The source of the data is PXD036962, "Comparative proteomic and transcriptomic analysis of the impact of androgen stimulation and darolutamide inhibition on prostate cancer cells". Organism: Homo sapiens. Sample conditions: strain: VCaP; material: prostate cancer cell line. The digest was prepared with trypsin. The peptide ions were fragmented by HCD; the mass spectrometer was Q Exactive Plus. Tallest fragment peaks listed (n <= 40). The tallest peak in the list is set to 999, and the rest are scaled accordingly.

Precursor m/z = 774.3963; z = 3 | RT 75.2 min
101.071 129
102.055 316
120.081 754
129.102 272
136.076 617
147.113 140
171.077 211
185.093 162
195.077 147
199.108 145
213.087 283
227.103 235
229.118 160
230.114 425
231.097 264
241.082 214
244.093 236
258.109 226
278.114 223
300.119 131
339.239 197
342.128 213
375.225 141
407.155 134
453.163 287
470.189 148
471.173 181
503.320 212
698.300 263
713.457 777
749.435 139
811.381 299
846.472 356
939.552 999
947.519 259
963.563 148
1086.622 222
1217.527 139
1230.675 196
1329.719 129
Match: QETEVELYNEFPEPIKLDK
ID confidence: 90%
Modified residues: none; Formula: C105H161N23O36; Monoisotopic mass: 2320.1475 Da; Precursor mass error: +8.4 ppm; Share of listed intensity explained: 80%; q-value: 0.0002; Taxon: Homo sapiens
Matched peaks: 101.071: a1; 102.055: imm E; 120.081: imm F; 129.102: y1-H2O; 136.076: imm Y; 147.113: y1; 199.108: internal PE-CO; 213.087: internal ET-H2O; 227.103: internal PE; 229.118: internal EV; 230.114: a2; 231.097: internal ET; 241.082: b2-NH3; 244.093: internal NE; 258.109: b2; 278.114: internal YN; 339.239: internal PIK; 342.128: b3-NH3; 375.225: y3; 407.155: internal YNE; 470.189: b4-H2O; 471.173: b4-NH3; 503.320: y4; 698.300: b6-H2O; 713.457: y6; 811.381: b7-H2O; 939.552: y8; 1086.622: y9; 1217.527: b10-H2O